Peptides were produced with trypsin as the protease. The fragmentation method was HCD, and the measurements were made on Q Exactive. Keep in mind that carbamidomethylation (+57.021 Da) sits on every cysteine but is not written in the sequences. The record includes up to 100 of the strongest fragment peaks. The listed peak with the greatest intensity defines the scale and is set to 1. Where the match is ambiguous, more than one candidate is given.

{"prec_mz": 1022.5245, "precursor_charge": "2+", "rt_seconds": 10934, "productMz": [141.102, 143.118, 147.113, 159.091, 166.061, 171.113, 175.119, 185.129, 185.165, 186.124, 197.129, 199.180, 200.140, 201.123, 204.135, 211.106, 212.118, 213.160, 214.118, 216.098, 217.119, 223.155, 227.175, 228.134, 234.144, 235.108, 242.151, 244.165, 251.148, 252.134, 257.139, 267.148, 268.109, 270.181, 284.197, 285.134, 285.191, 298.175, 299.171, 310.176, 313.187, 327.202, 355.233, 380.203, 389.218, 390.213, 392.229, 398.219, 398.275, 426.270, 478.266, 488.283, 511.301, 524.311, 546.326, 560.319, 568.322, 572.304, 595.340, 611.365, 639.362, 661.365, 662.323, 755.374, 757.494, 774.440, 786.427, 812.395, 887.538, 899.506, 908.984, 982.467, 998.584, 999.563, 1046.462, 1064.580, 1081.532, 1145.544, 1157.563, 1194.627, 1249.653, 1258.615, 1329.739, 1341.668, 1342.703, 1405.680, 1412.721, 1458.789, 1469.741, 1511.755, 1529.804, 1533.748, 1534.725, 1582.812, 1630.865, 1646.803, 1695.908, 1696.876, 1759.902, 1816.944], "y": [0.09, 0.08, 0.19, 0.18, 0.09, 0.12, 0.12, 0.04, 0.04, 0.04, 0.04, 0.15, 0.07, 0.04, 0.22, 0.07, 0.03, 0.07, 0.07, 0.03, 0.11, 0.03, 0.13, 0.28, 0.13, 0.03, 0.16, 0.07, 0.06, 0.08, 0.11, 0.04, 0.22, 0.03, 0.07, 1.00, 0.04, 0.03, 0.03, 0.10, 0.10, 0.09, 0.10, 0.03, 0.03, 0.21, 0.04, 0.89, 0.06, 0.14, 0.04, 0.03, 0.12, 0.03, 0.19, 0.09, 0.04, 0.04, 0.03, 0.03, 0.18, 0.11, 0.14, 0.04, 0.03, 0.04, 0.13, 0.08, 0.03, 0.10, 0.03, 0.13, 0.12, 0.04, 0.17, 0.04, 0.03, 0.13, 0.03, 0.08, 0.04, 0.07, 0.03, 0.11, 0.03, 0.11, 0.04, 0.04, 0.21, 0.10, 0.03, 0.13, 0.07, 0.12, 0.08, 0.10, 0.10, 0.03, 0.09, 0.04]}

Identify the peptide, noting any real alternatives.
* FHLLGAFLVSM(ox)GCATLYK [very strong]

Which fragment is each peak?
y1 +K 147.113, y2 +Y 310.176, y4 +TL 524.311, y5 +A 595.340, y6 +C 755.374, y7 +G 812.395, y9 +SM(ox) 1046.462, y10 +V 1145.544, y11 +L 1258.615, y12 +F 1405.680, y14 +GA 1533.748, y15 +L 1646.803, y16 +L 1759.902, b2 +FH 285.134, b3 +L 398.219, b4 +L 511.301, b5 +G 568.322, b6 +A 639.362, b7 +F 786.427, b8 +L 899.506, b9 +V 998.584, y9-CH4SO 982.467, y10-CH4SO 1081.532, y13-CH4SO 1412.721, y14-CH4SO 1469.741, y16-CH4SO 1695.908, b3-H2O 380.203, a2 257.139, a6 611.365, int. LGA 242.151, int. LLG 284.197, int. LLGA 355.233, int. LGAF 389.218

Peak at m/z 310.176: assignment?
At m/z 310.176: y2, corresponding to the last 2 residues (YK), charge 1+.

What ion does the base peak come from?
m/z 285.134, ion b2, the first 2 residues (FH), charge 1+.

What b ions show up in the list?
b2, b3, b4, b5, b6, b7, b8 and b9.

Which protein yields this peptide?
Cytochrome c oxidase subunit 6C (COX6C, H0ZP77), residues 51 to 68; it is shared, with other genes numbering 2.